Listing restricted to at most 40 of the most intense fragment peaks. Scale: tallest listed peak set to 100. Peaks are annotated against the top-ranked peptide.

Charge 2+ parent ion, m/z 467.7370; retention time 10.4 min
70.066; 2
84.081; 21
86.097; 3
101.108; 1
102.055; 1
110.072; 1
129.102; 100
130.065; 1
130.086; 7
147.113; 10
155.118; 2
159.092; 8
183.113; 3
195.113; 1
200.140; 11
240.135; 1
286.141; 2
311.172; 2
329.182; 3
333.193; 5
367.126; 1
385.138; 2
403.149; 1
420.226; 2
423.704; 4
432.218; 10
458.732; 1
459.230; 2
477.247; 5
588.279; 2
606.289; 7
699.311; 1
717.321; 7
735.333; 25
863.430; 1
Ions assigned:
147.113 y1 +K
333.193 y2 +W
420.226 y3 +S
477.247 y4 +G
606.289 y5 +E
735.333 y6 +E
863.430 y7 +K
432.218 y7++
200.140 b2 +AK
329.182 b3 +E
129.102 y1-H2O
130.086 y1-NH3
588.279 y5-H2O
717.321 y6-H2O
423.704 y7-NH3++
183.113 b2-NH3
311.172 b3-H2O
458.732 precursor-H2O++
403.149 EEGS internal
84.081 immonium K-NH3
101.108 immonium K
102.055 immonium E
159.092 immonium W
Leading candidate: AKEEGSWK (confidence 0.99)
Modifications: none
Theoretical neutral mass: 933.4556 Da
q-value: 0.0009
From protein: Sodium/potassium-transporting ATPase subunit beta-1 (Atp1b1, P14094)
Protein positions: 6-13

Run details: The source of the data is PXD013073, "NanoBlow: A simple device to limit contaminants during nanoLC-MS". Biological source: Mus musculus. The sample: material: brain tryptic digest; dose: 500 ng peptide injected. Proteins were subjected to digestion with trypsin. Instrument used: Q Exactive. Fragmentation used: HCD.